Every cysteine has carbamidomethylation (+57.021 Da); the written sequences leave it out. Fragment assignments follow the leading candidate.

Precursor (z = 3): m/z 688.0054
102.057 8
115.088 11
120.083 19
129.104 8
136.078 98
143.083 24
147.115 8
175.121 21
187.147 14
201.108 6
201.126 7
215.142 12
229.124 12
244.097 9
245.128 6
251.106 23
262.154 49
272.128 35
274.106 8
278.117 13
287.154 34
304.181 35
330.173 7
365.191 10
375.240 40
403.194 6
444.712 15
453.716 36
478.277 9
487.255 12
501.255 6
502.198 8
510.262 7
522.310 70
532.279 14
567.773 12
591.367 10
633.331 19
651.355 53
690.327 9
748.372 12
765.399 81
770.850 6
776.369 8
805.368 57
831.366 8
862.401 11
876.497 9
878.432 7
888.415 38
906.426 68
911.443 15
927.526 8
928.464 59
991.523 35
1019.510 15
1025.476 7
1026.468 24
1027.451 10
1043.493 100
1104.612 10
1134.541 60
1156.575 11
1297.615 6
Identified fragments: y1 at 175.121; y2 at 262.154; y3 at 375.240; y4 at 522.310; y5 at 651.355; y6 at 765.399; y7 at 928.464; y8 at 1043.493; y9 at 1156.575; b2 at 304.181; b4 at 532.279; b5 at 633.331; b7^2 at 403.194; b8 at 906.426; b8^2 at 453.716; b9 at 1019.510; b9^2 at 510.262; b10 at 1134.541; b10^2 at 567.773; b11 at 1297.615; b13^2 at 770.850; y2-NH3 at 245.128; y6-NH3 at 748.372; y7-NH3 at 911.443; y8-H2O at 1025.476; y8-NH3 at 1026.468; b2-NH3 at 287.154; b8-H2O at 888.415; b8-H2O^2 at 444.712; b9-H2O^2 at 501.255; a8 at 878.432; internal TL-CO at 187.147; internal IS at 201.126; internal TL at 215.142; internal NE at 244.097; internal TGD at 274.106; internal YN at 278.117; internal DTL at 330.173; E immonium at 102.057; F immonium at 120.083; Y immonium at 136.078
Putative IDs:
#1 FRPMTGDTLDYNEFISR	0.99
Monoisotopic mass: 2060.9626 Da
Mass error: +15.4 ppm
Share of listed intensity explained: 77%
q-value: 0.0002
From protein: Formate acetyltransferase (pflB, A0AAW9KBM5)
Location: 451-467
Species: Carnobacterium maltaromaticum
Precursor neutral mass: 2060.994 Da
Order taken from the database: F1-R2, P3-M4, G6-D7
Looks chimeric with: AAEIDADVILM(ox)AK [z=2] - b2 at 143.083; y1 at 147.115; b3 at 272.128; y3 at 365.191; y4 at 478.277; y8 at 876.497; y9 at 991.523; y10 at 1104.612

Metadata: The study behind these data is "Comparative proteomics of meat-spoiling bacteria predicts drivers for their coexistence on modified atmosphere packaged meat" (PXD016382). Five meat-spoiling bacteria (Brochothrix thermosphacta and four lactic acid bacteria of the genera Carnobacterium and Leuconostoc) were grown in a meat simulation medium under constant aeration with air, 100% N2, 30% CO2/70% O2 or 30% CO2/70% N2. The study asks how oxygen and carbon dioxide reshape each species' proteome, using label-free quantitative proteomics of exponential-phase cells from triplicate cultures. Proteins were digested with trypsin. Fragment spectra were generated by HCD and measured on Q Exactive HF-X.